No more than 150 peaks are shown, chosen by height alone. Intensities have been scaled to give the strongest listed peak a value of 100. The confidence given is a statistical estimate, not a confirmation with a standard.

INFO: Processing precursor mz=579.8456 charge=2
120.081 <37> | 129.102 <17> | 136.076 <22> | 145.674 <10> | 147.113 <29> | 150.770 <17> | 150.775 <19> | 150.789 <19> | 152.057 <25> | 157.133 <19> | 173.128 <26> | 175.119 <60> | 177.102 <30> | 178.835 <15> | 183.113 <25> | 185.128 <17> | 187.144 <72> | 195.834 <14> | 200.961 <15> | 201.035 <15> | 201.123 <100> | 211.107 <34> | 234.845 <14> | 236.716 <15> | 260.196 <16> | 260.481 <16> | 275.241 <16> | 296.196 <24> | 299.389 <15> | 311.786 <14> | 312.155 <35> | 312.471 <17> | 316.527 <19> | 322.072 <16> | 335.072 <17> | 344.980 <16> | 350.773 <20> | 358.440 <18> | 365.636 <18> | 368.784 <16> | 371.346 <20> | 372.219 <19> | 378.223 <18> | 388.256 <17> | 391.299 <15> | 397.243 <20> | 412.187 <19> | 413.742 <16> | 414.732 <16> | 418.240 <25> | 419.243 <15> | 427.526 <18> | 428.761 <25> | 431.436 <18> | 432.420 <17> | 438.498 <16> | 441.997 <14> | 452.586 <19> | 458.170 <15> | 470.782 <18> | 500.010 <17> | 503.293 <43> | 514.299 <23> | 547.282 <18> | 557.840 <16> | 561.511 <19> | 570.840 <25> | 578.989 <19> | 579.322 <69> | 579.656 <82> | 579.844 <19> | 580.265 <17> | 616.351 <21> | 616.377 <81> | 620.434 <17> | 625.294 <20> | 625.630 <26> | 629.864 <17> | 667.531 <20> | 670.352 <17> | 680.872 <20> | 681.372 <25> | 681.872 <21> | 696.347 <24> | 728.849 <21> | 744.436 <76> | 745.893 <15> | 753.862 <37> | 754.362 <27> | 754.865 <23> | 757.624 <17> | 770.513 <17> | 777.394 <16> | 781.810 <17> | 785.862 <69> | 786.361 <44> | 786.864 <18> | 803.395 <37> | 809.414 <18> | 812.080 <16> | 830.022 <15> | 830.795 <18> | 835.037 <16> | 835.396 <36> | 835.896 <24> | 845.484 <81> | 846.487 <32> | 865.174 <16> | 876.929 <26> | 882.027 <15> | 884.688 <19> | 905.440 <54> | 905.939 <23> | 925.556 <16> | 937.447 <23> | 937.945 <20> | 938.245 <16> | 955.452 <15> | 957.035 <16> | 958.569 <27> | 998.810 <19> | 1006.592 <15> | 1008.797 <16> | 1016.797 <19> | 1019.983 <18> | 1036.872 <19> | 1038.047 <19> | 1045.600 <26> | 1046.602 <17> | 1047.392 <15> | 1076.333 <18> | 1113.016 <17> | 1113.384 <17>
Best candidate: LSLTQLSQLR (0.99)
Calculated mass: 1157.6768 Da | Mass error: -0.2 ppm | Share of listed intensity explained: 23% | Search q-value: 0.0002 | From protein: Flagellar associated protein (CHLRE_12g501150v5, A0A2K3D378) | Protein positions: 557-566 | Observed mass: 1157.677 Da | Residues whose order the peaks leave open: S7-L9
Ions assigned: b2 201.123, y7 845.484, y5 616.377, y6 744.436, y1 175.119, y4 503.293, y7 iso1 846.487, y8 958.569, a2 173.128, y9 1045.600, precursor-H2O^2+ 570.840, b2-H2O 183.113, b3-H2O 296.196, y9-H2O^2+ 514.299, b4-H2O 397.243, precursor^2+ 579.844, y8-H2O^2+ 470.782, y9 iso1 1046.602, y7-NH3^2+ 414.732

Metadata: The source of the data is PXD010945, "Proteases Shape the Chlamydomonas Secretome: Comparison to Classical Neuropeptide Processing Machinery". The analysed material came from Chlamydomonas reinhardtii. Recorded for this sample: material: soluble secretome of mating gametes; extract: SDS-PAGE gel slice, tryptic digest. Digestion enzyme: trypsin. The peptides were measured on Orbitrap Fusion.